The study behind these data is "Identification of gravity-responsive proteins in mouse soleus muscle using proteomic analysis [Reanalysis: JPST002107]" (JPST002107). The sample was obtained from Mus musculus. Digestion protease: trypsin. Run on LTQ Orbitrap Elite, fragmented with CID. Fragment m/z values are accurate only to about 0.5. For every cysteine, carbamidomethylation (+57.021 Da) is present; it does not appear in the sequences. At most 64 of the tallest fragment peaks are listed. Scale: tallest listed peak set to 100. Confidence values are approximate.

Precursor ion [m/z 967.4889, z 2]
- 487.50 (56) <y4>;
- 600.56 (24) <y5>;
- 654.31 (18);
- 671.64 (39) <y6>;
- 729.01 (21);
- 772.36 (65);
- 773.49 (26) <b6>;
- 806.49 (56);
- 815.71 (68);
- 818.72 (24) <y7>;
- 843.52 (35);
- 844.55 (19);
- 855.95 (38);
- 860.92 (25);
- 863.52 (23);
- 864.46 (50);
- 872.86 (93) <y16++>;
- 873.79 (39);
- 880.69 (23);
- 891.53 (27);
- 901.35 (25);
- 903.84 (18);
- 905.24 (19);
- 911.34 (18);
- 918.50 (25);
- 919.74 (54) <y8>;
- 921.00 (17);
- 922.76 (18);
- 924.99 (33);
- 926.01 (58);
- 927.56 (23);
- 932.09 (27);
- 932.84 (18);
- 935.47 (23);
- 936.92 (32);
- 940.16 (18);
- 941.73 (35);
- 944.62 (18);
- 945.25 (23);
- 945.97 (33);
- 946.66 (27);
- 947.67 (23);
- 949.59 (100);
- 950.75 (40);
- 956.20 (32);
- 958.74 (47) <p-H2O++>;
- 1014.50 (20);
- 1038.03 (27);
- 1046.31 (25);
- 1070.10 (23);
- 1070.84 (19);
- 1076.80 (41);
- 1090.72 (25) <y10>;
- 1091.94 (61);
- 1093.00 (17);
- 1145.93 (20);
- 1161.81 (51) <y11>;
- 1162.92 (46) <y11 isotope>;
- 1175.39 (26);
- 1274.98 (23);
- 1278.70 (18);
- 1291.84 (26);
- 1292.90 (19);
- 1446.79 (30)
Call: (+43.01)-M(+15.99)DPLQEANGTFALNLLK
Match confidence: fair, 75%
Not ruled out: (+43.01)-MDP(+15.99)LQEANGTFALNLLK, speculative, 10%
The doubt is over which residue is modified.